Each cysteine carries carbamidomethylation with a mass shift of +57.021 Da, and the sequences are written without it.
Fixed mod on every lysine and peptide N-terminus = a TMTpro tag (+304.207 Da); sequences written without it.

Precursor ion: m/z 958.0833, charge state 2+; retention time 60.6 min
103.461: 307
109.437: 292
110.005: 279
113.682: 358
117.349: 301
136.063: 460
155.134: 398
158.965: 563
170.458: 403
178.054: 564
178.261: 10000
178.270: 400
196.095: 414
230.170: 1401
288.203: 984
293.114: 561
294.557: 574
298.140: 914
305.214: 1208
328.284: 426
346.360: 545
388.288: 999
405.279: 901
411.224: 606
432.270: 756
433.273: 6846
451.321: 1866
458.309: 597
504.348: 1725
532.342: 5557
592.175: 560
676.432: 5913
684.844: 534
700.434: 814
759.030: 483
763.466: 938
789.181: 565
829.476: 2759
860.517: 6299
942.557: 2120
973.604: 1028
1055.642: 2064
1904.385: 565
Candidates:
- QVPAEILPSPQK (high)
Mods: only the fixed ones; Formula: C75[13C]14H149N17[15N]4O24; Error: +4.4 ppm; Intensity explained: 63%; Neutral mass: 1914.152 Da; Order not shown by the fragments: P3-A4, P10-Q11
Peak labels: internal-PAE 298.140; tag ion 305.214; a1 405.279; internal-PAEI 411.224; b1 433.273; y1 451.321; a2 504.348; b2 532.342; y3 676.432; b4 700.434; y4 763.466; b5 829.476; y5 860.517; b6 942.557; y6 973.604; b7 1055.642

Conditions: organism=Mus musculus. Sample conditions: material: heart. Proteins were digested with trypsin. Spectra were acquired by HCD fragmentation; the instrument was Orbitrap Fusion Lumos.